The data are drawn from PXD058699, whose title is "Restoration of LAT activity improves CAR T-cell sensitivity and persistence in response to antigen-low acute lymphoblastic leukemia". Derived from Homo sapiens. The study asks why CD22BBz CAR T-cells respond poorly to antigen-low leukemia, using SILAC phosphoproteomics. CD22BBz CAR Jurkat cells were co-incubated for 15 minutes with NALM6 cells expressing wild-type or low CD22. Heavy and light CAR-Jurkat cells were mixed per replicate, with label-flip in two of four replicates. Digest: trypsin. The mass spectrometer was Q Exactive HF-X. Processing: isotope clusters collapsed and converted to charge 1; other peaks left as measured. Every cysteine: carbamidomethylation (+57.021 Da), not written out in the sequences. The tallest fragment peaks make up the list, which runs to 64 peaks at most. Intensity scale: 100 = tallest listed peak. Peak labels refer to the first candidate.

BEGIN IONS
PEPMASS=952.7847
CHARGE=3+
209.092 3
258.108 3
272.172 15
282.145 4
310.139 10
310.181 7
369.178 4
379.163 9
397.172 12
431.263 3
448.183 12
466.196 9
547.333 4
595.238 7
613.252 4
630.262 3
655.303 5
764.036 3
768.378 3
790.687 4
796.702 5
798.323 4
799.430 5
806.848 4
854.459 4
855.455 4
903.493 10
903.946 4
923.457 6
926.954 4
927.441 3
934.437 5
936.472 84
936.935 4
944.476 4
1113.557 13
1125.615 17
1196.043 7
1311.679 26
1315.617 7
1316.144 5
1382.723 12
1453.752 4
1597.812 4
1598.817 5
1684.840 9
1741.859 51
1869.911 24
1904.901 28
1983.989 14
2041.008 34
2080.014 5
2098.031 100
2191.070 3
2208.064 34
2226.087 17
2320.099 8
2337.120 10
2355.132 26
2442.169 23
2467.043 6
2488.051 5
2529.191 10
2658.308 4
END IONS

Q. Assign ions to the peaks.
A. 2098.031 is y22 | 936.472 is y8 | 1741.859 is y18 | 2208.064 is y23-H2O | 2041.008 is y21 | 1311.679 is y12 | 2355.132 is y24 | 2442.169 is y25 | 2226.087 is y23 | 1125.615 is y10 | 1983.989 is y20 | 1113.557 is y23^2+ | 397.172 is b4-H2O | 1382.723 is y13 | 2337.120 is y24-H2O | 2529.191 is y26 | 310.139 is b3-H2O | 1684.840 is y17 | 310.181 is y2 | 1315.617 is y27^2+ | 1598.817 is y16 M+1 | 2080.014 is y22-H2O | 655.303 is y5 | 613.252 is b6-H2O | 798.323 is b8-H2O | 1597.812 is y16 | 926.954 is y19-H2O^2+ | 1453.752 is y14 | 209.092 is b2-H2O | 768.378 is y6 | 927.441 is y19-NH3^2+ | 258.108 is internal EQ

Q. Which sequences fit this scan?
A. EPTSSEQGGLEGSGSAAGEGK[+4.0251]PALSEEER[+6.0201] [confident]